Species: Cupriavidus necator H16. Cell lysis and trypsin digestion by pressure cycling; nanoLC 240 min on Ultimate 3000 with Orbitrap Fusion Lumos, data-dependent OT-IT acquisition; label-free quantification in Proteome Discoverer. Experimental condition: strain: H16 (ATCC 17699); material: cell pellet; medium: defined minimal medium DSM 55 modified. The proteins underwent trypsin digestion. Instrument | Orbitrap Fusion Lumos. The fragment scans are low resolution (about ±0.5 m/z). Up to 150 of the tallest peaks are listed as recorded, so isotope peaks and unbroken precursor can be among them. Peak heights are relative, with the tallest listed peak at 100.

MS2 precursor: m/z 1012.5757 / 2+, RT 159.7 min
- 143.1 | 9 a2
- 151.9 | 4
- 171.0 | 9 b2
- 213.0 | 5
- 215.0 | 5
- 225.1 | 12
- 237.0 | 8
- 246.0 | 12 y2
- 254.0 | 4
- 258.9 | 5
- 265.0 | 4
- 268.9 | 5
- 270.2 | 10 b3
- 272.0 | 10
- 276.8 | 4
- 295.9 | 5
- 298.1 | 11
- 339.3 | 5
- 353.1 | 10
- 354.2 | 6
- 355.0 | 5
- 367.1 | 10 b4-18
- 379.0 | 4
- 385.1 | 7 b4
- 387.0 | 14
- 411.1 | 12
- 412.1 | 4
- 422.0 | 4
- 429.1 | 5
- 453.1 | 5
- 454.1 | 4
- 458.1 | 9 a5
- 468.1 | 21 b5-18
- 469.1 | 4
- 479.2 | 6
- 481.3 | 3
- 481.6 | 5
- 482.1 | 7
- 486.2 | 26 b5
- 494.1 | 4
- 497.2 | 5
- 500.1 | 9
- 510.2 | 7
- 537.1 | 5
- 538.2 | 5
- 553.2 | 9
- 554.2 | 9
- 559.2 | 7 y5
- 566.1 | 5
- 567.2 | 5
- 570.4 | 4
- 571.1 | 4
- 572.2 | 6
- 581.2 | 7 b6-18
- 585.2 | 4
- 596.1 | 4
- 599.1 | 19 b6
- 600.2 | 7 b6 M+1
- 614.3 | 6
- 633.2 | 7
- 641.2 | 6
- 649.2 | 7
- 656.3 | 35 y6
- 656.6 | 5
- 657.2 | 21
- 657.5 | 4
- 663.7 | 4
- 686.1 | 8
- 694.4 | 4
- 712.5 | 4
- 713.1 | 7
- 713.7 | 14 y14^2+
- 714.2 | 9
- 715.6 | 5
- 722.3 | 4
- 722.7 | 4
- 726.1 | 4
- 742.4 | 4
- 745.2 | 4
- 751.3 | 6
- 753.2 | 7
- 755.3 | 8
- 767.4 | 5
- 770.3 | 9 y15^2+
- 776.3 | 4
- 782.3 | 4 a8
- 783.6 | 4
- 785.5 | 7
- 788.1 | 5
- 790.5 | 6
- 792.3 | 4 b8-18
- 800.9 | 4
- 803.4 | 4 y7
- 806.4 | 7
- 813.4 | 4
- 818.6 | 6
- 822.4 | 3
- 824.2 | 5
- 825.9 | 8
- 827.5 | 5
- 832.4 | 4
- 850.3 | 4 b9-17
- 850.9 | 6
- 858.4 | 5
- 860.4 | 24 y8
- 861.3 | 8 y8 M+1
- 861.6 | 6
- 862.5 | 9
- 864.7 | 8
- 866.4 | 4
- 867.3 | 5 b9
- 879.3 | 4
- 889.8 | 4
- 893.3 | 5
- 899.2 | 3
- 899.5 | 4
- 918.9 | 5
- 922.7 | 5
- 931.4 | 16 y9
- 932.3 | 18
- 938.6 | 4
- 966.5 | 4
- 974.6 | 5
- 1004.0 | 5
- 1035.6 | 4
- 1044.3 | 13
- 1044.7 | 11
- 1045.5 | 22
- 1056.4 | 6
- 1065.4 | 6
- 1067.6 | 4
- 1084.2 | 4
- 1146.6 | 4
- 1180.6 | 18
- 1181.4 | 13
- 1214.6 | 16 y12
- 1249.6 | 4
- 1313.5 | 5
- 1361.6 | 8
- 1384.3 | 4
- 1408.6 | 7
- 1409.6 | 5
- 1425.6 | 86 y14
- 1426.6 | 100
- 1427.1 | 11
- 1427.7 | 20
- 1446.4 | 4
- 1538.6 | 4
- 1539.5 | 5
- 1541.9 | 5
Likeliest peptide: GIVDTLPNGILAGFPVVDVK - confident
Modifications: none
Chemical formula: C94H154N22O27
Mass error: +0.7 ppm
Bonds covered: 13 of 19
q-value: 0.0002
Taxon: Cupriavidus necator
Precursor neutral mass: 2023.137 Da